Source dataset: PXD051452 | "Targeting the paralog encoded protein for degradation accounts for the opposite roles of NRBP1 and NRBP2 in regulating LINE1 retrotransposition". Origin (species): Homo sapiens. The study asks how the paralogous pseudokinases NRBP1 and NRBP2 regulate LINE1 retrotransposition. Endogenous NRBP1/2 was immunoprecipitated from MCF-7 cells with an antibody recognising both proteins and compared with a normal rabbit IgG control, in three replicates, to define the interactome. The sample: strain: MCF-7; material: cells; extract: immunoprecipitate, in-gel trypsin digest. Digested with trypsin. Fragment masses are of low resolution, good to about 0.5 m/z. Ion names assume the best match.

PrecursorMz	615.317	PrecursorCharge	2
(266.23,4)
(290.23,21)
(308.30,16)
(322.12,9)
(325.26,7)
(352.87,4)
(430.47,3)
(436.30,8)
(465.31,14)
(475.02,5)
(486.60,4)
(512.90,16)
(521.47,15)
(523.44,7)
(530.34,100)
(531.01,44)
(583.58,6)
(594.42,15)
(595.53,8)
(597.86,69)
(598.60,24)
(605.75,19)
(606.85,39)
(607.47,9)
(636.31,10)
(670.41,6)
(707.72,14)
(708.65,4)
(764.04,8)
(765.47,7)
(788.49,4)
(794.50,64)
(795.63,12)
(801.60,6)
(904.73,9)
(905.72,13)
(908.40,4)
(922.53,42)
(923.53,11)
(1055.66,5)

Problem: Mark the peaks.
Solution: 322.12 (y2 +FR), 465.31 (y3 +E(+14.02)), 594.42 (y4 +E), 794.50 (y6 +SI), 922.53 (y7 +Q), 530.34 (y8^2+ +H), 308.30 (b3 +GLH), 436.30 (b4 +Q), 523.44 (b5 +S), 636.31 (b6 +I), 765.47 (b7 +E), 908.40 (b8 +E(+14.02)), 1055.66 (b9 +F), 521.47 (y8-H2O^2+), 290.23 (b3-H2O), 795.63 (y6 M+1), 923.53 (y7 M+1)

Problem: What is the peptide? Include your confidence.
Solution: {"GLHQSIEE(+14.02)FR": "90%"}

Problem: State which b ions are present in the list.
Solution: b3, b4, b5, b6, b7, b8 and b9.

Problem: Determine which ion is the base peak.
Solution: The signal at m/z 530.34 corresponds to y8^2+, namely the last 8 residues (HQSIEEFR), charge 2+.

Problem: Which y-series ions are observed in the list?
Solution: y2, y3, y4, y6, y7 and y8.

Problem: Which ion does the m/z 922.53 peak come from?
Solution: Peak m/z 922.53 -> y7: the last 7 residues (QSIEEFR), charge 1+.